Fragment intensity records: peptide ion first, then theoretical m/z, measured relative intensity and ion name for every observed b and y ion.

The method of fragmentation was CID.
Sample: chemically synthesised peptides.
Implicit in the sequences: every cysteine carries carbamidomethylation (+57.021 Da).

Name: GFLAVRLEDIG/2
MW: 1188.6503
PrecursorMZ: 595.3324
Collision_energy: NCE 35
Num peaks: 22
189.12 2 y2+
205.10 1 b2+
304.15 4 y3+
318.18 5 b3+
389.22 5 b4+
433.19 3 y4+
436.75 1 y8++
443.76 3 b8++
488.29 6 b5+
493.29 6 y9++
501.27 21 b9++
546.28 4 y5+
557.82 100 b10++
566.82 2 y10++
644.39 5 b6+
702.38 8 y6+
757.47 7 b7+
801.45 9 y7+
872.48 10 y8+
886.51 26 b8+
985.57 3 y9+
1001.54 26 b9+

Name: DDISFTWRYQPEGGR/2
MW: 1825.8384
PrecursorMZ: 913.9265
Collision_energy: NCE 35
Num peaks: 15
289.16 3 y3+
515.26 6 y5+
574.78 1 y9++
625.31 2 y10++
643.32 2 y6+
698.84 2 y11++
742.36 2 y12++
798.36 1 b13++
798.90 100 y13++
806.38 7 y7+
856.41 44 y14++
1021.47 2 b8+
1312.60 6 b10+
1538.69 5 b12+
1652.73 1 b14+

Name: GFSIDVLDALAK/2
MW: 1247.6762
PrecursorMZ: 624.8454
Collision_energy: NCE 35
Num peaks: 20
205.10 8 b2+
218.15 11 y2+
292.13 14 b3+
331.23 7 y3+
402.27 15 y4+
405.21 7 b4+
517.30 44 y5+
520.24 11 b5+
522.80 14 y10++
596.33 1 y11++
630.38 24 y6+
729.45 28 y7+
732.39 17 b7+
844.48 100 y8+
847.42 7 b8+
918.46 4 b9+
957.56 22 y9+
1031.54 14 b10+
1044.59 40 y10+
1102.58 6 b11+